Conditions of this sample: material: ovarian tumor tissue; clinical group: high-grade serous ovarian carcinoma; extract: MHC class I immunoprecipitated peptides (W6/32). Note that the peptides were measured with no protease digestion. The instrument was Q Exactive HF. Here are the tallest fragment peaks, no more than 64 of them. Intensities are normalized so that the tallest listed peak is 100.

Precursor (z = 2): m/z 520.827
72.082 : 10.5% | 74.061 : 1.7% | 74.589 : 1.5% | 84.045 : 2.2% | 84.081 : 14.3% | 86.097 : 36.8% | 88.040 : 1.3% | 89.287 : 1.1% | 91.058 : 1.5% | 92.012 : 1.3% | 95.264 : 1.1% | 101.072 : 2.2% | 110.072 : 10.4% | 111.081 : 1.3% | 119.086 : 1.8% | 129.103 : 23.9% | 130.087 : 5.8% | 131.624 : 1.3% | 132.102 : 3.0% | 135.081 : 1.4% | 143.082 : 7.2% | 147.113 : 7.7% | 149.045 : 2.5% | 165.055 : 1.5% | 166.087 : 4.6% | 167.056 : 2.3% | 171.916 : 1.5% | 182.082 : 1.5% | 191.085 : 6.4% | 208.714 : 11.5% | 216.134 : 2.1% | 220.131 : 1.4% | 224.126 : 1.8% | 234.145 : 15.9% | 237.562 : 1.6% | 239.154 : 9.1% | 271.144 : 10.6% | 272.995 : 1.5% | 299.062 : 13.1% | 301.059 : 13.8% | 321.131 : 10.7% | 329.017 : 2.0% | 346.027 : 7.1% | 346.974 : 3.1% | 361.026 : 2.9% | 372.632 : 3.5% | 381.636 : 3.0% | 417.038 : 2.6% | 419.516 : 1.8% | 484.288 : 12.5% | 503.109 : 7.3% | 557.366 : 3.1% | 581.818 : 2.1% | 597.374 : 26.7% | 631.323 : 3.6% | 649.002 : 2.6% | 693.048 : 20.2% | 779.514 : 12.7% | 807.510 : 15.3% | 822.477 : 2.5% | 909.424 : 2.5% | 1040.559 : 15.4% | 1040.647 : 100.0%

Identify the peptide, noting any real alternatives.
RLVDLPISK
P(correct): 0.99

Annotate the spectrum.
72.082: immonium V; 84.081: immonium K-NH3; 86.097: immonium L/I; 88.040: immonium D; 129.103: y1-H2O+; 130.087: y1-NH3+; 147.113: y1+; 216.134: y2-H2O+; 234.145: y2+; 484.288: b4+; 557.366: y5+; 597.374: b5+; 779.514: a7+; 807.510: b7+; 1040.647: prec+

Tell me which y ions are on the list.
y1, y2 and y5.

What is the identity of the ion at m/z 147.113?
You are looking at y1+ at m/z 147.113, which corresponds to the last residue (K), charge 1+.